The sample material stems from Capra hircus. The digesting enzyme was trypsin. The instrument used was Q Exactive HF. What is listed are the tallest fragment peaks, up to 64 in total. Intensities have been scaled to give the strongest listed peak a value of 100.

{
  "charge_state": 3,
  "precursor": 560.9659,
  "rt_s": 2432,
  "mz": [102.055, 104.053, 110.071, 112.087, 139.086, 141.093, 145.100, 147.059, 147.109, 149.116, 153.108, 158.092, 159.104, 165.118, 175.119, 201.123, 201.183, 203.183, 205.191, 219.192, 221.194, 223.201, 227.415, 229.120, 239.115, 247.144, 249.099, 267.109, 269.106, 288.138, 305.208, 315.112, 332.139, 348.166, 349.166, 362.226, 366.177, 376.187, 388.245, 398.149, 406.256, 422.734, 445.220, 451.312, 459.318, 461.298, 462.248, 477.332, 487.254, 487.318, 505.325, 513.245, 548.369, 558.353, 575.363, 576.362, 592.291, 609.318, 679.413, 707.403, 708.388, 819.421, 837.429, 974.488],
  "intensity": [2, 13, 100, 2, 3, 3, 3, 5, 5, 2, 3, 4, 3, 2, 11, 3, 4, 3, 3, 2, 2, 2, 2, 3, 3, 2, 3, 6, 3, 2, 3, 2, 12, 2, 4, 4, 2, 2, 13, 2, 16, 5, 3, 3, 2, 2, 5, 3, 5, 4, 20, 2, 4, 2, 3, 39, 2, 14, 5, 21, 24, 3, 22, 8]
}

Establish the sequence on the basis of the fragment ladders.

From precursor m/z 560.9659 and charge 3+, the neutral mass comes to 1679.876 Da.

y-ion ladder, read starting at the C-terminus, from H2O plus a proton (19.018):
y1 175.119: +156.101 = R
y ion 349.166: +174.047 = maybe S + S
y ion 462.248: +113.082 = L/I
y ion 609.318: +147.070 = F
y ion 708.388: +99.070 = V
y ion 837.429: +129.041 = E
y ion 974.488: +137.059 = H
From the final y ion to the whole peptide (MH+): 706.40 = a stretch of undetermined residues

b series from the N-terminal end, starting value H+ (1.007):
b1 406.256: +405.249 = T with the terminal +304.21
b2 505.325: +99.069 = V
b3 576.362: +71.037 = A
b4 707.403: +131.041 = M

Result: [iTRAQ8plex]-TVAMHEVFL[174.047]R, incomplete where a mass is shown. I and L are not distinguished.

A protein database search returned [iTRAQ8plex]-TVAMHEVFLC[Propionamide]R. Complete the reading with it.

174.047: C[Propionamide], 174.046 by calculation
Total: 1679.879 Da calculated, 1679.876 Da from the precursor.

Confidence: 90%
Identified fragments: immonium H = 110.071 | b3 = 576.362 | y5 = 708.388 | y6 = 837.429 | b4 = 707.403 | b2 = 505.325 | b1 = 406.256 | y4 = 609.318 | immonium M = 104.053 | y2-NH3 = 332.139 | y1 = 175.119 | y7 = 974.488 | internal HE = 267.109 | b6++ = 487.254 | b5++ = 422.734 | a4 = 679.413 | y3 = 462.248 | a3 = 548.369 | b2-H2O = 487.318 | y2 = 349.166 | y1-NH3 = 158.092 | internal HE-CO = 239.115 | internal MH = 269.106 | internal EV = 229.120 | y3-NH3 = 445.220 | a2 = 477.332 | y6-H2O = 819.421 | internal EV-CO = 201.123 | internal HE-H2O = 249.099 | immonium E = 102.055 | internal EVF = 376.187 | internal MHE = 398.149 | internal HEV-H2O = 348.166 | internal LC[Propionamide] = 288.138 | internal HEV = 366.177 | b3-H2O = 558.353 | immonium R-NH3 = 112.087 | internal HEVF = 513.245 | internal VF = 247.144 | y4-NH3 = 592.291